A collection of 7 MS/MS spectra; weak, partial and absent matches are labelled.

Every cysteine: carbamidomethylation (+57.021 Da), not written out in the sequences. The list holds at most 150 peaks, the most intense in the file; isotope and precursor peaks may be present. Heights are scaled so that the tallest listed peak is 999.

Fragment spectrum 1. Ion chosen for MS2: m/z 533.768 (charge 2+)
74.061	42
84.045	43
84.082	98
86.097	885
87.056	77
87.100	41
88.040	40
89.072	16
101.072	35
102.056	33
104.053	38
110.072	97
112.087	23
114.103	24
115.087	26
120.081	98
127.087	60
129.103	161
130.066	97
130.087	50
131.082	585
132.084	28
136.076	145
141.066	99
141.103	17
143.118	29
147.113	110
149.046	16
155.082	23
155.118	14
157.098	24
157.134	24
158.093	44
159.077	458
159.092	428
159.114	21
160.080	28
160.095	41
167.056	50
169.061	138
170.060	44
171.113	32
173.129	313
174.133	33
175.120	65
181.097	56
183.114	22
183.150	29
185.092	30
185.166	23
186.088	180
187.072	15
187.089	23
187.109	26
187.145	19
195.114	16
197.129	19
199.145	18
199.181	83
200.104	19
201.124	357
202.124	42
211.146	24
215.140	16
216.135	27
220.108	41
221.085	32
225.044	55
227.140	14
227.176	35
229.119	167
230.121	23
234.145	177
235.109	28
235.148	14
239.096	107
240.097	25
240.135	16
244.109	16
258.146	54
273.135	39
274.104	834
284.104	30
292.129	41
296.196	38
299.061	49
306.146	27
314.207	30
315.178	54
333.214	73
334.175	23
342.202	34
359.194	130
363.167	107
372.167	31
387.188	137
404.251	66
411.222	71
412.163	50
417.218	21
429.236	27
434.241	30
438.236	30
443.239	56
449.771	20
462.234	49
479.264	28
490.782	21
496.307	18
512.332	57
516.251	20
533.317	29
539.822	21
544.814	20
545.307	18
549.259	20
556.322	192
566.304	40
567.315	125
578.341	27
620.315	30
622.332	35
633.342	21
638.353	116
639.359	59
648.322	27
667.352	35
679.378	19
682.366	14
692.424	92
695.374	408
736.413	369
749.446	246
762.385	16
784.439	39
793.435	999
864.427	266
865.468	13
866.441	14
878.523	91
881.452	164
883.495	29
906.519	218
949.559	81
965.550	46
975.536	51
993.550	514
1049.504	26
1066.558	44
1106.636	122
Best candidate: ANWGAYAVSK
Conf.: 99%
Peak assignments: imm. K-NH3 = 84.082, imm. N = 87.056, y(1)-H2O = 129.103, y(1)-NH3 = 130.087, imm. Y = 136.076, y(1) = 147.113, a(2) = 158.093, imm. W = 159.092, imm. W isotope = 160.095, b(2)-NH3 = 169.061, b(2) = 186.088, b(2) isotope = 187.089, y(2)-H2O = 216.135, y(2) = 234.145, y(2) isotope = 235.148, AVS-H2O internal = 240.135, AVS internal = 258.146, GAY internal = 292.129, AYA internal = 306.146, y(3) = 333.214, YAV internal = 334.175, GAYA internal = 363.167, b(3) = 372.167, y(4) = 404.251, b(4)-NH3 = 412.163, y(5) = 567.315, y(6) = 638.353, y(6) isotope = 639.359, y(7) = 695.374, y(8)-NH3 = 864.427, y(8) = 881.452

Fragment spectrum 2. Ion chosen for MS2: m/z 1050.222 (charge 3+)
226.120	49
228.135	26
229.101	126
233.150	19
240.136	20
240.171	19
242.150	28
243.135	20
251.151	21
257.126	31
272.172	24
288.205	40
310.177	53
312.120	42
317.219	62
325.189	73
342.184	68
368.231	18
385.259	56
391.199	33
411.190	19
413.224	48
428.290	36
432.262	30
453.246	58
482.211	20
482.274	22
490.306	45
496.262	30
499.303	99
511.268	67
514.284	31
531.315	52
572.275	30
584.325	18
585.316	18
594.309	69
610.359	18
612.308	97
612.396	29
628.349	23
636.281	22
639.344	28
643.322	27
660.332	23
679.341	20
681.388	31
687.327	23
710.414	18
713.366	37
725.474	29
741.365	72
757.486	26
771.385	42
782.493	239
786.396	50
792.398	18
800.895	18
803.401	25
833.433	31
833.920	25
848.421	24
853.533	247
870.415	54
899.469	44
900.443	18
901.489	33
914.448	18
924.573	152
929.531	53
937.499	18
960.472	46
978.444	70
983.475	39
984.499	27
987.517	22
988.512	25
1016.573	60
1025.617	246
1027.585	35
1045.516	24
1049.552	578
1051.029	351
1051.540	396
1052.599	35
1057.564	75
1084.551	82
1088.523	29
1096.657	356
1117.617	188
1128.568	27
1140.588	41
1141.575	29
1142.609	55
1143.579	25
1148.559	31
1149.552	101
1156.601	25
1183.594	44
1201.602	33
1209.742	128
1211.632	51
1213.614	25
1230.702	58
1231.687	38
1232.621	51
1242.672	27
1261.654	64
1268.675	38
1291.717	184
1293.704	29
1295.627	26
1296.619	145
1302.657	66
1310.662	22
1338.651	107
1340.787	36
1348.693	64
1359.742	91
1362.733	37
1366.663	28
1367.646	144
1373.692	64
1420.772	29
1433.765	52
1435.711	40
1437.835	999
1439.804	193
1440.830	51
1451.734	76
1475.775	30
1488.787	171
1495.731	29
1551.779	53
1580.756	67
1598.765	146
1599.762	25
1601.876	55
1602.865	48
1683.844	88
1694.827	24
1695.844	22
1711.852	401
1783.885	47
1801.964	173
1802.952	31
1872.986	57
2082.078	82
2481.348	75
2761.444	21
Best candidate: YPHLPYQLQASENGLPMIATAAGLLNPIR
Conf.: 99%
Peak assignments: LN internal = 228.135, PM internal = 229.101, QL internal = 242.150, HL internal = 251.151, y(2) = 288.205, LNP internal = 325.189, LPM internal = 342.184, y(3)-NH3 = 368.231, y(3) = 385.259, PMIA internal = 413.224, y(4)-NH3 = 482.274, y(4) = 499.303, b(4) = 511.268, y(5) = 612.396, y(14)-H2O++ = 710.414, y(6) = 725.474, b(6) = 771.385, y(7) = 782.493, y(8) = 853.533, y(9) = 924.573, y(10) = 1025.617, y(11) = 1096.657, b(9) = 1140.588, y(12) = 1209.742, b(10) = 1211.632, y(13) = 1340.787, y(14) = 1437.835, b(14)-H2O = 1580.756, b(14) = 1598.765, b(14) isotope = 1599.762, b(15)-NH3 = 1694.827, b(15)-NH3 isotope = 1695.844, b(15) = 1711.852

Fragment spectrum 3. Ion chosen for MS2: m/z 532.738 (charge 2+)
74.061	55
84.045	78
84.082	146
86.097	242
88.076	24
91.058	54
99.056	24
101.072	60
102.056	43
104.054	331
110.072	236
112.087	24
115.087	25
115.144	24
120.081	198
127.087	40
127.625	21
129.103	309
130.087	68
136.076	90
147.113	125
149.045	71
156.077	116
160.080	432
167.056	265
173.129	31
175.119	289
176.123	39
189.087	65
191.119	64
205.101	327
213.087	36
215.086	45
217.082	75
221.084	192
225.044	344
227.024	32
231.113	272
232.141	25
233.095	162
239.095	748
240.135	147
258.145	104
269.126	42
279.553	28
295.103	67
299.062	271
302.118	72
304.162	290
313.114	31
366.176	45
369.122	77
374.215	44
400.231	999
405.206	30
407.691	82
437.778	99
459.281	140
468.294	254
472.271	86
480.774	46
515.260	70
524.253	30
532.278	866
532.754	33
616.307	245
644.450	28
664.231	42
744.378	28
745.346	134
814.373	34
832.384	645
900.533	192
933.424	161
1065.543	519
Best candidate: MTSETDPAGR
Conf.: 99%
Peak assignments: imm. T = 74.061, imm. E-H2O = 84.045, imm. E = 102.056, imm. M = 104.054, imm. R-NH3 = 112.087, y(1) = 175.119, y(1) isotope = 176.123, a(2) = 205.101, b(2)-H2O = 215.086, y(2) = 232.141, b(2) = 233.095, b(3)-H2O = 302.118, y(4) = 400.231, y(8)-H2O++ = 407.691, y(5) = 515.260, y(6) = 616.307, y(7) = 745.346, y(8)-H2O = 814.373, y(8) = 832.384, y(9) = 933.424

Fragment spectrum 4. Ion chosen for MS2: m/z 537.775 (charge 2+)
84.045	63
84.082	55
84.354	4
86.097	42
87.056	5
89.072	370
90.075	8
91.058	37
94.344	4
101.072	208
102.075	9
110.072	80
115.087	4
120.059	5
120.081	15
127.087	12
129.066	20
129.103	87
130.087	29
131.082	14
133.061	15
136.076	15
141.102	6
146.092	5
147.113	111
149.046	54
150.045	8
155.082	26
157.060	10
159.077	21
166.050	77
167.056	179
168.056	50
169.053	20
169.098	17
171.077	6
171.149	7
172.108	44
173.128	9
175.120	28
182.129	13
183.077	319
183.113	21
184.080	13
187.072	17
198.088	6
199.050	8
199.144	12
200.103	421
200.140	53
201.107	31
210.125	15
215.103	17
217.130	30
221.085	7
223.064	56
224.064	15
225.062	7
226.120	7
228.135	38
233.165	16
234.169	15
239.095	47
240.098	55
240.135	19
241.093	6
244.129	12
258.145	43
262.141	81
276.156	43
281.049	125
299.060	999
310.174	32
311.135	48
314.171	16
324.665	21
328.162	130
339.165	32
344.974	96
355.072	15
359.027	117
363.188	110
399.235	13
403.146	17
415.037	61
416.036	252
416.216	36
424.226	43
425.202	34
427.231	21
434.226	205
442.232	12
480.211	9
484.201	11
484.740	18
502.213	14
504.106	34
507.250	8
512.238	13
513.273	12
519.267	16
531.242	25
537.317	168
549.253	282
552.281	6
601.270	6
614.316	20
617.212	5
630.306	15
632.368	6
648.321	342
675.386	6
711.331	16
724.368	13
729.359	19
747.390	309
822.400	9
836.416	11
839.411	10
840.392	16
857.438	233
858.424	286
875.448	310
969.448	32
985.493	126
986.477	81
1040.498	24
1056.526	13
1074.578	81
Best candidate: AQQVVDATDK
Conf.: 99%
Peak assignments: imm. Q-NH3 = 84.045, imm. K-NH3 = 84.082, imm. Q = 101.072, imm. Q isotope = 102.075, y(1)-H2O = 129.103, y(1)-NH3 = 130.087, y(1) = 147.113, DA-CO internal = 159.077, VV-CO internal = 171.149, a(2) = 172.108, b(2)-NH3 = 183.077, b(2)-NH3 isotope = 184.080, DA internal = 187.072, VV internal = 199.144, b(2) = 200.103, QV-CO internal = 200.140, b(2) isotope = 201.107, VD internal = 215.103, QV internal = 228.135, y(2)-H2O = 244.129, y(2) = 262.141, b(3)-NH3 = 311.135, VVD internal = 314.171, y(6)++ = 324.665, b(3) = 328.162, y(3) = 363.188, a(4) = 399.235, DATD internal = 403.146, y(4)-H2O = 416.216, b(4) = 427.231, y(4) = 434.226, QVVD internal = 442.232, y(5)-H2O = 531.242, y(5) = 549.253, y(6)-H2O = 630.306, y(6) = 648.321, y(7) = 747.390, y(8)-H2O = 857.438, y(8)-NH3 = 858.424, y(8) = 875.448, y(9)-H2O = 985.493, y(9)-NH3 = 986.477

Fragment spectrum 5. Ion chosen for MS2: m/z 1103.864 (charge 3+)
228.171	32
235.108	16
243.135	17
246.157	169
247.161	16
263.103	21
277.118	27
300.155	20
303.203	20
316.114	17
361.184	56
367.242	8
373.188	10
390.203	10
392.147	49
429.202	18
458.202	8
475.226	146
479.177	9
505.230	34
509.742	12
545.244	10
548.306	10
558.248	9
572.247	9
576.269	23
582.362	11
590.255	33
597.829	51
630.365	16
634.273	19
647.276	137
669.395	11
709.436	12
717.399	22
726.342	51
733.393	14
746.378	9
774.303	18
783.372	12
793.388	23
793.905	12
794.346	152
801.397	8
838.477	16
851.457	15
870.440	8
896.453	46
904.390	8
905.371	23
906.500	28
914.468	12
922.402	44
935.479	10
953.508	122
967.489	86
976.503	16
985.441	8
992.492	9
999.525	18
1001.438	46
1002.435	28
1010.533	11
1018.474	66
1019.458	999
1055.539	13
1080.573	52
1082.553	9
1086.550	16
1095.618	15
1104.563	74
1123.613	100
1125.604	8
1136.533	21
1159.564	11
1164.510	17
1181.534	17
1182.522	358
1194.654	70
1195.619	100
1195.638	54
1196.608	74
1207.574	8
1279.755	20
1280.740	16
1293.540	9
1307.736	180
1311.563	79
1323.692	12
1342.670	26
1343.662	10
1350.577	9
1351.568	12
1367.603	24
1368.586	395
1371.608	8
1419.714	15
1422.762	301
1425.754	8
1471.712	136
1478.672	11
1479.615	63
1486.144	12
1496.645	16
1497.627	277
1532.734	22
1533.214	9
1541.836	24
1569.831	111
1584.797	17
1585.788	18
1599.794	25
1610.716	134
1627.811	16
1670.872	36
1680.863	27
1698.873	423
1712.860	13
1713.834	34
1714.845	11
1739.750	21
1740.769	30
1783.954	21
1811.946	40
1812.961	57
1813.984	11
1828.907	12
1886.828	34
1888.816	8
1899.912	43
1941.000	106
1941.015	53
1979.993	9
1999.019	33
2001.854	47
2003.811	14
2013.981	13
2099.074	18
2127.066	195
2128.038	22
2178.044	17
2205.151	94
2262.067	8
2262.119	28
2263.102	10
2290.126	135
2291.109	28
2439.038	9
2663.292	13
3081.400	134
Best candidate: VKPIRDEDGLAVDFEIEGEYPQFGNNDSR
Conf.: 60%
Other contenders: something else (40%)
Peak assignments: b(2) = 228.171, b(11)++ = 597.829, b(6) = 709.436, b(7) = 838.477, b(8) = 953.508, b(9) = 1010.533, a(10) = 1095.618, b(10) = 1123.613, b(11) = 1194.654

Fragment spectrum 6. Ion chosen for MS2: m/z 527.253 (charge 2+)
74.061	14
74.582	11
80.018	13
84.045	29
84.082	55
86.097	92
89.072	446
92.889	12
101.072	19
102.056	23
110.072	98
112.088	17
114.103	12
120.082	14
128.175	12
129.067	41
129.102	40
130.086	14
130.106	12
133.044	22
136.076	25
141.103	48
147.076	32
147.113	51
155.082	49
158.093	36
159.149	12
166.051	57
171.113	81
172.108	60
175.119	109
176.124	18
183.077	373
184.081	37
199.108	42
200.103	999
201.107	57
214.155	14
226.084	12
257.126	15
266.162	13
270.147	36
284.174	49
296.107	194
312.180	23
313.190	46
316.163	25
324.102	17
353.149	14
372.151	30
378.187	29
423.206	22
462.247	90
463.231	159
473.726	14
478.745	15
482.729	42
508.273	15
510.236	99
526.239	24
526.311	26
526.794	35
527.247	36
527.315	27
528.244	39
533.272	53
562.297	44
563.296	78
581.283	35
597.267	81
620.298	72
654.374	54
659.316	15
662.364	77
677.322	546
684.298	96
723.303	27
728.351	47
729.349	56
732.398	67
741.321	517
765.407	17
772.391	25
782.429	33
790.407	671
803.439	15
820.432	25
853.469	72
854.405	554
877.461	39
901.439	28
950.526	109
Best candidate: AQLGSSSTM[Oxidation]R
Conf.: 99%
Peak assignments: imm. T = 74.061, imm. Q-NH3 = 84.045, imm. L/I = 86.097, imm. Q = 101.072, imm. R-NH3 = 112.088, y(1)-NH3 = 158.093, LG internal = 171.113, a(2) = 172.108, y(1) = 175.119, y(1) isotope = 176.124, b(2)-NH3 = 183.077, b(2)-NH3 isotope = 184.081, b(2) = 200.103, b(2) isotope = 201.107, b(3) = 313.190, y(3) = 423.206, y(9)-H2O++ = 482.729, y(4) = 510.236, y(5)-CH4SO = 533.272, y(5) = 597.267, y(6)-CH4SO = 620.298, y(7)-CH4SO = 677.322, y(6) = 684.298, y(7) = 741.321, y(8)-CH4SO = 790.407, y(8) = 854.405

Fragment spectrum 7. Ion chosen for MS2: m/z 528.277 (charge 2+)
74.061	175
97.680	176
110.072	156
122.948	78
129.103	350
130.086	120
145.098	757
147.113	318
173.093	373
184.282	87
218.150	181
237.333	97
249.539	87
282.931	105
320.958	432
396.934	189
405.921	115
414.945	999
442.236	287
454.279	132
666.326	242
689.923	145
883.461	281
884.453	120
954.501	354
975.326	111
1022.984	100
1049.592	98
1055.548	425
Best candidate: TAGDEKHVAK
Conf.: 99%
Peak assignments: a(1) = 74.061, imm. H = 110.072, y(1)-H2O = 129.103, y(1)-NH3 = 130.086, a(2) = 145.098, y(1) = 147.113, b(2) = 173.093, y(2) = 218.150, y(8)++ = 442.236, y(4) = 454.279, y(8) = 883.461, y(9) = 954.501, precursor = 1055.548

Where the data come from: Material from Enterobacter cloacae was analysed. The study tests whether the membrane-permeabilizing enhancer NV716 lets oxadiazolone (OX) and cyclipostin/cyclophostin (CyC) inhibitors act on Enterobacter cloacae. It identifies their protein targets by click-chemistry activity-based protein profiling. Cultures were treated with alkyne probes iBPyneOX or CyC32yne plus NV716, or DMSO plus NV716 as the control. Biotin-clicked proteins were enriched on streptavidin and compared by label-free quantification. Proteolytic enzyme: trypsin. The spectra were recorded on Q Exactive Plus. Fragment peaks have been charge-reduced to 1+ wherever their charge could be determined.